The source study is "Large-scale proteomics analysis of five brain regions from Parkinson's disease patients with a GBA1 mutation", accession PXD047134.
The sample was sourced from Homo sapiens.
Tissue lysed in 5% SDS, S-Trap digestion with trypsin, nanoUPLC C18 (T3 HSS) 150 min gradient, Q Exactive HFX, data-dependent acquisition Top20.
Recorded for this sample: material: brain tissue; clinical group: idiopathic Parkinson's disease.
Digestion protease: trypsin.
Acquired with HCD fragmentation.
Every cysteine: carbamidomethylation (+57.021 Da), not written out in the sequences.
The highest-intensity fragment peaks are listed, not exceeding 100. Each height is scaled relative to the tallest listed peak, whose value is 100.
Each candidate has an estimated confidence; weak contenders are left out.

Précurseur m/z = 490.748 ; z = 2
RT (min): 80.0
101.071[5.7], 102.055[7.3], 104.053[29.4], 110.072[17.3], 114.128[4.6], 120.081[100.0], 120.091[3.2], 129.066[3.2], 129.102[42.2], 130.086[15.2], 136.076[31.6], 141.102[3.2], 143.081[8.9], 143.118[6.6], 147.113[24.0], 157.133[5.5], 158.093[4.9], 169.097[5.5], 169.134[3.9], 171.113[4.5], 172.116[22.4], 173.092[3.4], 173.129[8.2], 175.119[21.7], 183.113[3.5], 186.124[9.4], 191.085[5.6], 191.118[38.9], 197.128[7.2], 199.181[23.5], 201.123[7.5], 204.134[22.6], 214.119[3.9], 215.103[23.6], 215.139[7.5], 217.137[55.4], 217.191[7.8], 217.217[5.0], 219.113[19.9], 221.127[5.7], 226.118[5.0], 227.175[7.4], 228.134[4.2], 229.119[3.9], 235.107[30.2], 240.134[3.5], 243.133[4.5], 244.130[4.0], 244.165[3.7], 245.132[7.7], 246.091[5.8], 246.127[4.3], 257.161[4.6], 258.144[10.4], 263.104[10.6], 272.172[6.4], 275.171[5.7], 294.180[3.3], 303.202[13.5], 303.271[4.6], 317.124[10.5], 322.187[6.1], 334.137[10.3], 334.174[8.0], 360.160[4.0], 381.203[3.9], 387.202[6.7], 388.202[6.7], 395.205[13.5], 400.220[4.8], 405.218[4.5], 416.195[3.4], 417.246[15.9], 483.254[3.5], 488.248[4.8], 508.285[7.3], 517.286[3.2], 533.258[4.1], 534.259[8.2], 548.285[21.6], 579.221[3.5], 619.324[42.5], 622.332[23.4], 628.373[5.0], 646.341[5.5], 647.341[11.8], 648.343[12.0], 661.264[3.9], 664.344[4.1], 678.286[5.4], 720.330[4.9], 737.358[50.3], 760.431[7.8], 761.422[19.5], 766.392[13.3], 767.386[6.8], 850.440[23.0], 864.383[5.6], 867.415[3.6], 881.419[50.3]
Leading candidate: VN(+0.98)FAMNVGK
How sure: confident
Not ruled out: none in contention
Chemical formula: C43H69N11O13S
Explained intensity: 37%
Bonds covered: 8 of 8
Measured neutral mass: 979.481 Da
Stretches of unproven order: none
Assignments: 104.053 M immonium, 120.081 F immonium, 129.102 y1-H2O+, 130.086 y1-NH3+, 147.113 y1+, 186.124 y2-H2O+, 204.134 y2+, 215.103 b2+, 303.202 y3+, 334.174 a3+, 400.220 y4-NH3+, 416.195 int. AMNV, 417.246 y4+, 548.285 y5+, 619.324 y6+, 661.264 b6-NH3+, 678.286 b6+, 766.392 y7+, 881.419 y8+